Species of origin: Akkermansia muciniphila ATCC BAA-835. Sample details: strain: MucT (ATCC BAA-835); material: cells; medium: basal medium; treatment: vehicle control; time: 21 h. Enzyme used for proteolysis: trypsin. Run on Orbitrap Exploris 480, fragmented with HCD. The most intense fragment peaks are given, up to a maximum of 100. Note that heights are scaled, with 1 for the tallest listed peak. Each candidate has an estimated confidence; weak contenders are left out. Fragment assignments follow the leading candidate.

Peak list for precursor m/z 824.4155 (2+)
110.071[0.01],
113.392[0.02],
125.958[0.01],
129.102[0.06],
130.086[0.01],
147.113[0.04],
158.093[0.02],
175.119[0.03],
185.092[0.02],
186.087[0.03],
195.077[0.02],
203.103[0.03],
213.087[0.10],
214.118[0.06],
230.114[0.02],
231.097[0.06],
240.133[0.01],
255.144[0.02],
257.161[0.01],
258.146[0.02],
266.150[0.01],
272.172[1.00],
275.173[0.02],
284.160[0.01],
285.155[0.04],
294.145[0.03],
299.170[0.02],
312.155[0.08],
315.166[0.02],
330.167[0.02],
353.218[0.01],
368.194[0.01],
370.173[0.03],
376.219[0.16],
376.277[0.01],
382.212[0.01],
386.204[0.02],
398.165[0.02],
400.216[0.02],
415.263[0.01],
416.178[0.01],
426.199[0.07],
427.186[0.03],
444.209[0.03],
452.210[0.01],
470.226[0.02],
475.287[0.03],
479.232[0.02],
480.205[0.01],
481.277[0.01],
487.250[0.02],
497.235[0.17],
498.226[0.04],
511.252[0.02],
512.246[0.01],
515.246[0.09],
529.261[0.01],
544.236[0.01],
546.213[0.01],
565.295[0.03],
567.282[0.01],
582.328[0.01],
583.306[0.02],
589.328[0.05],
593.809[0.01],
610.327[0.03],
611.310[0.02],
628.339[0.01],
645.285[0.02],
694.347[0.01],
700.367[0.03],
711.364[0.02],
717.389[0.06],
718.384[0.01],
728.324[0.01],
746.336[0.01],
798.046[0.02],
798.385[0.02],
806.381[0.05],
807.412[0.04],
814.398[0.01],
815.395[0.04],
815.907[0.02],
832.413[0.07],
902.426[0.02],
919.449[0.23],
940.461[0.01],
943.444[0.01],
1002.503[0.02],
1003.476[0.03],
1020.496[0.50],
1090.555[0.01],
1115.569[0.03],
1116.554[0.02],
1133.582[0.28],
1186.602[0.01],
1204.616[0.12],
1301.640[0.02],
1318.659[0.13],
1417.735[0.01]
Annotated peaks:
  147.113 y1 +K
  275.173 y2 +Q
  376.219 y3 +T
  475.287 y4 +V
  589.328 y5 +N
  717.389 y6 +Q
  832.413 y7 +D
  919.449 y8 +S
  1020.496 y9 +T
  1133.582 y10 +L
  1204.616 y11 +A
  1318.659 y12 +N
  1417.735 y13 +V
  231.097 b2 +ET
  330.167 b3 +V
  444.209 b4 +N
  515.246 b5 +A
  129.102 y1-H2O
  130.086 y1-NH3
  257.161 y2-H2O
  258.146 y2-NH3
  700.367 y6-NH3
  814.398 y7-H2O
  902.426 y8-NH3
  1003.476 y9-NH3
  1115.569 y10-H2O
  1116.554 y10-NH3
  1186.602 y11-H2O
  593.809 y11-H2O 2+
  1301.640 y12-NH3
  213.087 b2-H2O
  312.155 b3-H2O
  426.199 b4-H2O
  427.186 b4-NH3
  497.235 b5-H2O
  498.226 b5-NH3
  610.327 b6-H2O
  611.310 b6-NH3
  711.364 b7-H2O
  203.103 a2
  487.250 a5
  815.907 precursor-NH3 2+
  158.093 int. NA-CO
  186.087 int. NA
  214.118 int. VN
  230.114 int. TQ
  285.155 int. VNA
  299.170 int. NAL
  315.166 int. TVN
  386.204 int. TVNA
  400.216 int. NALT
Call: ETVNALTSDQNVTQK
P(correct): 0.99
Close rivals: -
Calculated monoisotopic mass: 1646.8111 Da
Explained intensity: 62%
Bonds covered: 13 of 14
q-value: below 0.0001
Protein: Uncharacterized protein (Amuc_1569, B2ULK3)
Location: 23-37
Organism: Akkermansia muciniphila
Measured neutral mass: 1646.816 Da
Residues whose order the peaks leave open: E1-T2